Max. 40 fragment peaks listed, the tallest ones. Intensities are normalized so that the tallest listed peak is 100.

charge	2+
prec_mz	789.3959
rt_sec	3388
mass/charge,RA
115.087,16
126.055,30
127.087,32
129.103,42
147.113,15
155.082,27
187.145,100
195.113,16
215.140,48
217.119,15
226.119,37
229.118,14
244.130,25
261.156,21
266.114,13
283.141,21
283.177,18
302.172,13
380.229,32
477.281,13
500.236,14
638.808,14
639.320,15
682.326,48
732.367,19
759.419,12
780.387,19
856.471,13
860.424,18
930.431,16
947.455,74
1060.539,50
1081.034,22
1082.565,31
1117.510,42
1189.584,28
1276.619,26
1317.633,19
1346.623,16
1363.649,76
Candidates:
* TLSSELSQARDENK (very high)
Modified residues: none | Matched intensity: 63% | Bond coverage: 9 of 13 | Protein match: Ezrin (EZR, P15311) | Order taken from the database: T1-L2, A9-E12
Fragment assignments: 187.145 a(2), 1363.649 y(12), 947.455 y(8), 1060.539 y(9), 682.326 y(12) 2+, 215.140 b(2), 129.103 y(1)-H2O, 1189.584 y(10), 1276.619 y(11), 244.130 y(2)-NH3, 261.156 y(2), 732.367 y(6), 1317.633 b(12), 780.387 prec-H2O 2+, 860.424 y(7), 930.431 y(8)-NH3, 1346.623 y(12)-NH3, 147.113 y(1), 500.236 b(5)-H2O, 638.808 y(11) 2+, 302.172 b(3)

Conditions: The sample analysed here came from Homo sapiens. Sample conditions: material: stimulated saliva; extract: LysC and trypsin digest; method: nano-LC C18 reversed phase, Q Exactive HF, top12 DDA HCD. The fragmentation method was HCD.